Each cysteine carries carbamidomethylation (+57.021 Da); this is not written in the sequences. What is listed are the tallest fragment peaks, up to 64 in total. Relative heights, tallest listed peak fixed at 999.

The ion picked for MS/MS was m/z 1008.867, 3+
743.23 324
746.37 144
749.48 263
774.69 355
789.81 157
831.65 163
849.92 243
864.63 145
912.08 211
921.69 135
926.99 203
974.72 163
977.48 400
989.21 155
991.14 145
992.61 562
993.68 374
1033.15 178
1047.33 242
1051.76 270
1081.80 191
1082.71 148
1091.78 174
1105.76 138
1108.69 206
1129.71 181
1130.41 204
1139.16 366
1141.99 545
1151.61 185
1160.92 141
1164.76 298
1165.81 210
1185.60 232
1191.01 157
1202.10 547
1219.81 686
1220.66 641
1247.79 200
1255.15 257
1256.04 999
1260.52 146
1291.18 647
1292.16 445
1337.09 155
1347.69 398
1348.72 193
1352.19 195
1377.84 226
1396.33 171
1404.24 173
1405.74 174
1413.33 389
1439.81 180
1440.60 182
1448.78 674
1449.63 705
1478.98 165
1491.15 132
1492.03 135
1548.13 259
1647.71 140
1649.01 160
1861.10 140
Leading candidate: KAMNAAGVTEVIYEGINVGDKDFSALIAK, probability 99%
Share of listed intensity explained: 51%; Bonds covered: 16 of 28; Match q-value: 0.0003; Precursor neutral mass: 3023.579 Da
Fragment ions:
- 749.48: y7
- 864.63: y8
- 992.61: y9
- 1164.76: y11
- 1377.84: y13
- 746.37: y14^2
- 774.69: y15^2
- 977.48: y18^2
- 1141.99: y21^2
- 1191.01: y22^2
- 1219.81: y23^2
- 1255.15: y24^2
- 1413.33: y27^2
- 1448.78: y28^2
- 743.23: b8
- 1185.60: b12
- 1647.71: b16
- 1861.10: b18
- 1256.04: b24^2
- 1129.71: b22-H2O^2
- 1291.18: b25^2 or y25^2
- 1347.69: y26^2 or b26^2
- 1404.24: b27^2 or y27-H2O^2
- 1439.81: b28^2 or y28-H2O^2
- 993.68: y9 M+1
- 1165.81: y11 M+1

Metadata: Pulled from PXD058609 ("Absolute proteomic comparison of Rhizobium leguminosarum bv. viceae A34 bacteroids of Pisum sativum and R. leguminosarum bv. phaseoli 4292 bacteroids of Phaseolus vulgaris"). Recorded for this sample: material: root nodule bacteroids. The protease here was trypsin. The peptide ions were fragmented by CID; the mass spectrometer was LTQ Orbitrap. Fragment masses are of low resolution, good to about 0.5 m/z.